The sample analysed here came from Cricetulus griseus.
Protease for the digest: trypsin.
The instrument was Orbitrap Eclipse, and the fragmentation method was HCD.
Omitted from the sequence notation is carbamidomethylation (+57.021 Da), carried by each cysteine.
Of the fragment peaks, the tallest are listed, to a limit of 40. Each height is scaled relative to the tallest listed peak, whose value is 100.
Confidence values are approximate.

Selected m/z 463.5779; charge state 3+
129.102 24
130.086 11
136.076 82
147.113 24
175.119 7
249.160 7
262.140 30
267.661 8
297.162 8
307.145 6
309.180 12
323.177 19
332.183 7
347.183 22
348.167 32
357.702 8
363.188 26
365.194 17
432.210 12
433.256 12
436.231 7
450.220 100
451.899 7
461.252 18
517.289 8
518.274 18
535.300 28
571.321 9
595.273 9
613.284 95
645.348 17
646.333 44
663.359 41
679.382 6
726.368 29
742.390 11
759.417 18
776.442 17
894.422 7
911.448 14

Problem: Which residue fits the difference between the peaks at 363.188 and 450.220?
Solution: The match is serine (S): gap 87.032, residue mass 87.032.

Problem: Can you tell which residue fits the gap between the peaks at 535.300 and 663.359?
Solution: The peaks are 128.059 apart, matching glutamine (Q) with residue mass 128.059.

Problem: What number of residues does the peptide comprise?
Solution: 12 residues long.

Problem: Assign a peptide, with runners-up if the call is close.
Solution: {"QVHIGQLYSTDK": 0.99}

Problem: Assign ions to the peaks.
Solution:
mz,ion
147.113,y1
262.140,y2
363.188,y3
450.220,y4
613.284,y5
307.145,y5++
726.368,y6
911.448,y8
365.194,b3
535.300,b5
663.359,b6
332.183,b6++
776.442,b7
129.102,y1-H2O
130.086,y1-NH3
432.210,y4-H2O
595.273,y5-H2O
894.422,y8-NH3
347.183,b3-H2O
348.167,b3-NH3
461.252,b4-NH3
517.289,b5-H2O
518.274,b5-NH3
645.348,b6-H2O
646.333,b6-NH3
323.177,b6-H2O++
759.417,b7-NH3
436.231,int HIGQ
136.076,Y immonium

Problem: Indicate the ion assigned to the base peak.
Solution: The signal at m/z 450.220 corresponds to y4, namely the last 4 residues (STDK), charge 1+.

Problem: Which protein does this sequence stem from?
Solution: Complex 1 LYR protein containing protein (Lyrm4, A0A061I9L9), residues 69 to 80 (not unique: other genes encoding it, 1).

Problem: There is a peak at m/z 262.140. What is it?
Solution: The ion y2 accounts for m/z 262.140: the last 2 residues (DK), charge 1+.

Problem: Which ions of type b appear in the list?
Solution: b3, b5, b6 and b7.